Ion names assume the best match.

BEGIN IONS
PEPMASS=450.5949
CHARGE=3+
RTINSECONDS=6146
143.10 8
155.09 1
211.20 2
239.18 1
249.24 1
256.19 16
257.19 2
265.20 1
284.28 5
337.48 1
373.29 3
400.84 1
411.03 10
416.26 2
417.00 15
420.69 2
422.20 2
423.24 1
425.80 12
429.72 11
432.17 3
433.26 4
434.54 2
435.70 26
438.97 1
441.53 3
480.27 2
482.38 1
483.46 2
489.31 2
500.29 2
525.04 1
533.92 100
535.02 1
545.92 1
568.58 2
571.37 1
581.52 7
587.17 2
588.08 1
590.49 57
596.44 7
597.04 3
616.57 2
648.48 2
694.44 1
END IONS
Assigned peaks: 373.29 is y3 | 425.80 is y7++ | 483.46 is y8++ | 533.92 is y9++ | 590.49 is y10++ | 284.28 is b2 | 500.29 is b4 | 417.00 is y7-H2O++ | 581.52 is y10-H2O++ | 143.10 is a1 | 256.19 is a2
Sequences that fit:
1) [+57.0215]-LLTDAYKDLLK | fairly confident
Modified residues: carbamidomethylation on the N-terminus
Elemental formula: C62H104N14O19
Calculated mass: 1348.7602 Da
Backbone bonds with an ion: 5 of 10
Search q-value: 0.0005
Source protein: Foldase protein PrsA (prsA, A6QI23)
Position in protein: 271-281
Species: Staphylococcus aureus
Observed mass: 1348.763 Da
Stretches of unproven order: A5-D8, L9-K11

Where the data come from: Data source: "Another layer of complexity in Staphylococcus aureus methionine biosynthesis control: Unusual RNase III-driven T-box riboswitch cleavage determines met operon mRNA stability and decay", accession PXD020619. Sample organism: Staphylococcus aureus subsp. aureus str. Newman. Recorded for this sample: strain: Newman; material: cells; medium: chemically defined medium without methionine; treatment: methionine addition after methionine deprivation; dose: 10 mM methionine; time: 60 min after methionine addition; method: Orbitrap Elite, label-free. Digestion enzyme: trypsin. The peptide ions were fragmented by CID. Expect fragment mass errors of up to 0.5 m/z.